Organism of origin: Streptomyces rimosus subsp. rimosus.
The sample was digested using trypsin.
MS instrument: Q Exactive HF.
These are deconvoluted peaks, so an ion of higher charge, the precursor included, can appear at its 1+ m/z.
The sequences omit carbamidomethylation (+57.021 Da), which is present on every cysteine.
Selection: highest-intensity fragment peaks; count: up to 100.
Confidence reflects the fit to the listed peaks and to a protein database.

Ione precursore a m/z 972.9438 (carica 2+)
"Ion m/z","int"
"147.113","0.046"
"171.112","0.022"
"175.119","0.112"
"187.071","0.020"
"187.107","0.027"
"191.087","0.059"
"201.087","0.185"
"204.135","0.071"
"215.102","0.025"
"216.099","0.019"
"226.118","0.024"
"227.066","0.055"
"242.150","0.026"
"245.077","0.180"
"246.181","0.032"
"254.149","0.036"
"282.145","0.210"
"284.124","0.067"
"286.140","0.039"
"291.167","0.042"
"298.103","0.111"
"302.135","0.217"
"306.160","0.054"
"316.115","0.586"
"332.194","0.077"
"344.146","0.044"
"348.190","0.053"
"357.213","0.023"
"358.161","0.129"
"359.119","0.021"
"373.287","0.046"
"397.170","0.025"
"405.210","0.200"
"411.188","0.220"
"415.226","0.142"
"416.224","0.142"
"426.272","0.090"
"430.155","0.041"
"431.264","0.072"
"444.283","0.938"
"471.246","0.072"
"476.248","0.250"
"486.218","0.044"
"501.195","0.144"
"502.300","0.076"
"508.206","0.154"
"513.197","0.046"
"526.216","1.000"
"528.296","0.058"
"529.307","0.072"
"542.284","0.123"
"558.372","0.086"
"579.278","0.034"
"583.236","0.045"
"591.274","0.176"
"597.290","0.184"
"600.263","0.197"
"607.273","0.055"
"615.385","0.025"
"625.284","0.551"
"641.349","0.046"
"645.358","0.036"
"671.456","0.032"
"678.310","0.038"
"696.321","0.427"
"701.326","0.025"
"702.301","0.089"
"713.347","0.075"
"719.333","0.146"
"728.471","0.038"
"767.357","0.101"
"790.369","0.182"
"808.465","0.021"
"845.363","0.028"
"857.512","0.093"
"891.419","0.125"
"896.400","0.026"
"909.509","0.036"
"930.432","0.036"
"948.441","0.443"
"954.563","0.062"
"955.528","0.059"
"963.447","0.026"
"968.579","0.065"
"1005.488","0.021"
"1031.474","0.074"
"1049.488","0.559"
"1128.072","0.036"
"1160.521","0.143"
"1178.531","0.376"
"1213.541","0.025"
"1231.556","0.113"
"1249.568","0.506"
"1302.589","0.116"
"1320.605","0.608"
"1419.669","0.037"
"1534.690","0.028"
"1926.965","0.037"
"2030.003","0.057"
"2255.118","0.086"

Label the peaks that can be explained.
147.113 -> y1+, 204.135 -> y2+, 291.167 -> y3+, 348.190 -> y4+, 405.210 -> y5+, 476.248 -> y6+, 591.274 -> y7+, 719.333 -> y8+, 790.369 -> y9+, 891.419 -> y10+, 948.441 -> y11+, 1049.488 -> y12+, 1178.531 -> y13+, 1249.568 -> y14+, 1320.605 -> y15+, 1419.669 -> y16+, 1534.690 -> y17+, 282.145 -> b3+, 411.188 -> b4+, 526.216 -> b5+, 625.284 -> b6+, 696.321 -> b7+, 767.357 -> b8+, 896.400 -> b9+, 187.107 -> y2-NH3+, 701.326 -> y8-H2O+, 702.301 -> y8-NH3+, 930.432 -> y11-H2O+, 1031.474 -> y12-H2O+, 1160.521 -> y13-H2O+, 1231.556 -> y14-H2O+, 1302.589 -> y15-H2O+, 508.206 -> b5-H2O+, 607.273 -> b6-H2O+, 678.310 -> b7-H2O+, 254.149 -> a3+, 597.290 -> a6+, 171.112 -> internal VA, 187.071 -> internal DA, 201.087 -> internal AE, 215.102 -> internal DV, 227.066 -> internal ED-H2O, 242.150 -> internal VAA, 245.077 -> internal ED, 284.124 -> internal AET-H2O, 286.140 -> internal DVA, 298.103 -> internal AED-H2O, 302.135 -> internal AET, 316.115 -> internal AED, 344.146 -> internal EDV

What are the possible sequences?
[Gln->pyro-Glu]-QVAEDVAAETGTAQDAGGSGK
Certainty: 0.99

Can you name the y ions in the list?
y1, y2, y3, y4, y5, y6, y7, y8, y9, y10, y11, y12, y13, y14, y15, y16 and y17.

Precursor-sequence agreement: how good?
The computed m/z is 972.9427; the error is therefore +1.1 ppm.